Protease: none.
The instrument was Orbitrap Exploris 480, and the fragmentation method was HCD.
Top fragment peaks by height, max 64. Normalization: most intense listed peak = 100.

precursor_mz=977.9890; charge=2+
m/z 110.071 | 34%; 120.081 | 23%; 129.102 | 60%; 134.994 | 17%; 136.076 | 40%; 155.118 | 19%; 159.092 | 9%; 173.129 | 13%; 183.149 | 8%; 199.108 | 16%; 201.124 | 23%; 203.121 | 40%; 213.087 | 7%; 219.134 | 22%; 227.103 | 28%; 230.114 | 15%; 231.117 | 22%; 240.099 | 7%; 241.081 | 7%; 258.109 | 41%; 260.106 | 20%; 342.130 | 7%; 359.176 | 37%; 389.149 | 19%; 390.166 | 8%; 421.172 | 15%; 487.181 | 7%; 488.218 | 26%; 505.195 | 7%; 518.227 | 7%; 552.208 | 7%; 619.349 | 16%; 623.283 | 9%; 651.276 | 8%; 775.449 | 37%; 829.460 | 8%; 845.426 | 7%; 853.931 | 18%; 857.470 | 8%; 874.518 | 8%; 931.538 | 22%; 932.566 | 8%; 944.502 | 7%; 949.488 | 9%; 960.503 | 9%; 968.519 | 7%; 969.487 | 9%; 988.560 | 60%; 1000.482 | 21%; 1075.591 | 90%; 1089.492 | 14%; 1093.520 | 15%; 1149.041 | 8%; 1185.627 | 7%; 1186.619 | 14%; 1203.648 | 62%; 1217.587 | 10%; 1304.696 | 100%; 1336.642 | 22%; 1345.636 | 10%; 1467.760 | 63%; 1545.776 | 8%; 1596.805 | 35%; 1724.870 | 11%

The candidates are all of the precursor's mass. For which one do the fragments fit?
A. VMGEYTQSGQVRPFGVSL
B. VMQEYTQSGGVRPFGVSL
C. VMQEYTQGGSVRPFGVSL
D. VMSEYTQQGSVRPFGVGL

Candidate B: VMQEYTQSGGVRPFGVSL. Matched b and y ion counts: 7 for A, 17 for B, 15 for C and 4 for D.

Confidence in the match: 0.99
Labelled peaks: 120.081 imm(F), 136.076 imm(Y), 201.124 y2-H2O+, 203.121 a2+, 219.134 y2+, 230.114 int. TQ, 231.117 b2+, 240.099 int. QE-H2O, 258.109 int. QE, 260.106 int. MQ, 359.176 b3+, 389.149 int. MQE, 421.172 int. QEY, 488.218 b4+, 619.349 y6+, 623.283 a5+, 651.276 b5+, 775.449 y7+, 853.931 y16-H2O++, 874.518 y8+, 931.538 y9+, 969.487 precursor-NH3++, 988.560 y10+, 1075.591 y11+, 1185.627 y12-H2O+, 1186.619 y12-NH3+, 1203.648 y12+, 1304.696 y13+, 1336.642 b12+, 1467.760 y14+, 1596.805 y15+, 1724.870 y16+